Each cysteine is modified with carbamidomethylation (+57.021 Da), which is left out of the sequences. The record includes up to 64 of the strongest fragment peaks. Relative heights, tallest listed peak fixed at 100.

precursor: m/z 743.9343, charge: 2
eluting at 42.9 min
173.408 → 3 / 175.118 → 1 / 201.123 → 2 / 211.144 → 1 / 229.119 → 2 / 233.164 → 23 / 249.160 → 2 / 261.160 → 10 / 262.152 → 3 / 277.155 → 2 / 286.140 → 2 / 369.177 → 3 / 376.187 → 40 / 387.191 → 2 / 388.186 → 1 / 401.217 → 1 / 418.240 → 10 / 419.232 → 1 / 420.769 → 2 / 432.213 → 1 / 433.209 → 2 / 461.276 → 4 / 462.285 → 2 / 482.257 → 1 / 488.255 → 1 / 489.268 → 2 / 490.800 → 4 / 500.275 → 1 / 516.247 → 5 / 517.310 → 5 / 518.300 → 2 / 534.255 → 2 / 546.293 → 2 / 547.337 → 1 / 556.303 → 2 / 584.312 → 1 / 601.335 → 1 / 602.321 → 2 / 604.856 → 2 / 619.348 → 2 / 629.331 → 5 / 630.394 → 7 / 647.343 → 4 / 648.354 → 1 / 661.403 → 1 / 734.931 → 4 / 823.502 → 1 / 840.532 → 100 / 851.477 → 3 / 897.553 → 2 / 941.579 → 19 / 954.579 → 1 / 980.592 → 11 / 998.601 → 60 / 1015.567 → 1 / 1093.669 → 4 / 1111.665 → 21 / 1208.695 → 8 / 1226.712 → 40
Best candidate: FLDLGTPILVGVSR
Certainty: very strong, 99%
Not ruled out: none in contention
Modifications: none; Chemical formula: C69H115N17O19; Monoisotopic mass: 1485.8555 Da; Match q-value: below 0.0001; Source protein: Dihydropteroate synthase (folP1, A0A0D8FXI3); Residues: 197-210; Order not fixed by the main ion series: F1-L2, P7-I8, G11-V12
Fragment matches:
175.118 → y1+
262.152 → y2+
418.240 → y4+
517.310 → y5+
630.394 → y6+
840.532 → y8+
420.769 → y8++
941.579 → y9+
998.601 → y10+
1226.712 → y12+
261.160 → b2+
376.187 → b3+
489.268 → b4+
546.293 → b5+
647.343 → b6+
401.217 → y4-NH3+
823.502 → y8-NH3+
462.285 → y9-H2O++
980.592 → y10-H2O+
490.800 → y10-H2O++
1093.669 → y11-H2O+
547.337 → y11-H2O++
1208.695 → y12-H2O+
604.856 → y12-H2O++
661.403 → y13-H2O++
629.331 → b6-H2O+
233.164 → a2+
461.276 → a4+
518.300 → a5+
619.348 → a6+
734.931 → precursor-H2O++
201.123 → internal-LD-CO
211.144 → internal-PI
229.119 → internal-LD
286.140 → internal-DLG
387.191 → internal-DLGT

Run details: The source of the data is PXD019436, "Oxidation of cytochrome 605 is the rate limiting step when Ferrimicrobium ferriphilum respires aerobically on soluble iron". Organism of origin: Ferrimicrobium acidiphilum DSM 19497. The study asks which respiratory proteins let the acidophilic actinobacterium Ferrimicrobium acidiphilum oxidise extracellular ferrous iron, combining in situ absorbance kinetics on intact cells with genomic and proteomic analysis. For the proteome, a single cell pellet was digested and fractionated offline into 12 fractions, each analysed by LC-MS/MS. Sample conditions: strain: DSM 19497; material: cells. Digestion of the proteins employed trypsin. Acquisition details: instrument Orbitrap Fusion, fragmentation HCD.